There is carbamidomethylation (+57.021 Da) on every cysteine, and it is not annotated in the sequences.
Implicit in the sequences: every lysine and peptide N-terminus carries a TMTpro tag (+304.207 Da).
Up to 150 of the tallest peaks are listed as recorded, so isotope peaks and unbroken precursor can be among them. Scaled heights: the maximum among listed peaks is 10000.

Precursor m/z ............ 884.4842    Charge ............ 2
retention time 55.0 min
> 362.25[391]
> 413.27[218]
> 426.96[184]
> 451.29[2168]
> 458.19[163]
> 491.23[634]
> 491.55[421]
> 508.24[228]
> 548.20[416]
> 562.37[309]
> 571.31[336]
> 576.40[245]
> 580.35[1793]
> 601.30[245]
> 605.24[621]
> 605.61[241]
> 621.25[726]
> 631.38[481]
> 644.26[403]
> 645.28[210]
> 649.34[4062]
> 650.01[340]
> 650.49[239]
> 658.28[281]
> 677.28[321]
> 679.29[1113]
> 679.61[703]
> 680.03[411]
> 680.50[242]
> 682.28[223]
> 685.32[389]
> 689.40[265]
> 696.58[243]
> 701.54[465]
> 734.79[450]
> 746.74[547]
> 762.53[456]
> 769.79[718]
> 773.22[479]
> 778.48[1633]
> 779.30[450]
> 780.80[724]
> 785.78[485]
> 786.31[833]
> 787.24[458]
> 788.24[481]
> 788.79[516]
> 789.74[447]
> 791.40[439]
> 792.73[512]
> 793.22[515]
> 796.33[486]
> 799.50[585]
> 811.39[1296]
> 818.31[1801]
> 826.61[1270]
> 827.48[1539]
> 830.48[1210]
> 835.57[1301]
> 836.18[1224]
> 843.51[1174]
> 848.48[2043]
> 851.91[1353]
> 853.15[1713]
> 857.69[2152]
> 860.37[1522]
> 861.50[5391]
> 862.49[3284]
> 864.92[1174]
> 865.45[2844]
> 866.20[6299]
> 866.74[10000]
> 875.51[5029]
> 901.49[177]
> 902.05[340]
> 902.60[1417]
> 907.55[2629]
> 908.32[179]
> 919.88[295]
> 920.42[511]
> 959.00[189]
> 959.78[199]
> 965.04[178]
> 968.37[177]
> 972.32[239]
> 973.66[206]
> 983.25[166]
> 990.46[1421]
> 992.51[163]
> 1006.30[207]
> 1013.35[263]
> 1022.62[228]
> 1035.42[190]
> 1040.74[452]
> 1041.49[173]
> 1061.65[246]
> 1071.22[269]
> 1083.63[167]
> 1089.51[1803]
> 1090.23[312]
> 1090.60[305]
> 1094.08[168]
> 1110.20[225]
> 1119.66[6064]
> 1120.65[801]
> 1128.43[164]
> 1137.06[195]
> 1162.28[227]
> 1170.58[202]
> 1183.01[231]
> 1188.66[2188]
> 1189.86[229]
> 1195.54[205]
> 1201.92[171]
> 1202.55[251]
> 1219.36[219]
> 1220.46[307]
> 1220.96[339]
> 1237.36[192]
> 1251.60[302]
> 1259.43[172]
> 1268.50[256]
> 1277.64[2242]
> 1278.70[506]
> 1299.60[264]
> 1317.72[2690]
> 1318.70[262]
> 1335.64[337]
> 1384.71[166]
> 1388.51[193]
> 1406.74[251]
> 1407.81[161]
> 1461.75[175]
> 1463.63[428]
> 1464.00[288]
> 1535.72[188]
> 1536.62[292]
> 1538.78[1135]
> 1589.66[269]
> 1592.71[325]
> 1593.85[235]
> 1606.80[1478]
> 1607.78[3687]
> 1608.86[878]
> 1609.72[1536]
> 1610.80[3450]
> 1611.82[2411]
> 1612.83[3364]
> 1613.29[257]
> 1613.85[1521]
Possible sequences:
  GEGTPDEVVEK (99%)
Mods: only the fixed ones
Formula: C64[13C]14H128N14[15N]4O27
Calculated mass: 1766.9547 Da
Precursor error: -0.5 ppm
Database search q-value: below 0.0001
Source protein: Aspartyl/glutamyl-tRNA(Asn/Gln) amidotransferase subunit B (gatB, A0A291QGN3)
Residues: 423-433
Neutral mass: 1766.954 Da
Residues whose order the peaks leave open: G3-T4
Peak labels: y7 at 1119.66, b6 at 861.50, p-H2O++ at 875.51, b4 at 649.34, b6 M+1 at 862.49, b10 at 1317.72, y5 at 907.55, y9 at 1277.64, b9 at 1188.66, y1 at 451.29, b8 at 1089.51, y2 at 580.35, y4 at 778.48, b7 at 990.46, b6-H2O at 843.51, y3 at 679.29, y7 M+1 at 1120.65, a4 at 621.25, b2 at 491.23, y9 M+1 at 1278.70, b4-H2O at 631.38, y4 M+1 at 779.30, b1 at 362.25, y2-H2O at 562.37, b10-H2O at 1299.60, b10 M+1 at 1318.70, y10 at 1406.74, b9 M+1 at 1189.86, y6 at 1022.62, b9-H2O at 1170.58, y10 M+1 at 1407.81

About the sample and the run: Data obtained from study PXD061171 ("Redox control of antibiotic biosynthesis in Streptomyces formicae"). Derived from Streptomyces formicae. The sample: material: whole-cell biomass; medium: SFM agar; time: 5 days growth. Proteins were proteolysed with trypsin. Mass spectrometer Orbitrap Eclipse, fragmentation CID. Fragment m/z values are accurate only to about 0.5.